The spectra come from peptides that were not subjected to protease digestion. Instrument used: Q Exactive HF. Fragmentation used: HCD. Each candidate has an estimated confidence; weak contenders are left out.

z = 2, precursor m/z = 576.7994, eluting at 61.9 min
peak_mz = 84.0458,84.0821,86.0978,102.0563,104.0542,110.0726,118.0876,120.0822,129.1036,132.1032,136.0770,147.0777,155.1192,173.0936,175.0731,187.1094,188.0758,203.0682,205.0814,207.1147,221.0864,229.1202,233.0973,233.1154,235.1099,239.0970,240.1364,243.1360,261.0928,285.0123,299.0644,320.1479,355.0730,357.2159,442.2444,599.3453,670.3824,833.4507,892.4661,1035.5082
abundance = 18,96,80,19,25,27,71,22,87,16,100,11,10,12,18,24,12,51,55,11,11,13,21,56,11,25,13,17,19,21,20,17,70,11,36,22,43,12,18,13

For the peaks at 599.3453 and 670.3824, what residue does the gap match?
Taking the difference yields 71.0371, in agreement with alanine (A), residue mass 71.0371.

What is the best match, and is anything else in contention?
KEVEIAYSDV (prob. 0.99)

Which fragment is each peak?
84.0458 → imm(E-H2O)
84.0821 → imm(K-NH3)
86.0978 → imm(L/I)
102.0563 → imm(E)
118.0876 → y1
136.0770 → imm(Y)
233.1154 → y2
240.1364 → b2-H2O
320.1479 → y3
357.2159 → b3
599.3453 → b5
670.3824 → b6
833.4507 → b7
1035.5082 → b9

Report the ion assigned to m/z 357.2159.
What appears at m/z 357.2159 is b3, namely the first 3 residues (KEV), charge 1+.

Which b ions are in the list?
b3, b5, b6, b7 and b9.

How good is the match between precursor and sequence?
Computed m/z 576.7928, giving +11.5 ppm error.

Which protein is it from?
Chloride intracellular channel protein 4 (CLIC4, Q9Y696), residues 238 to 247.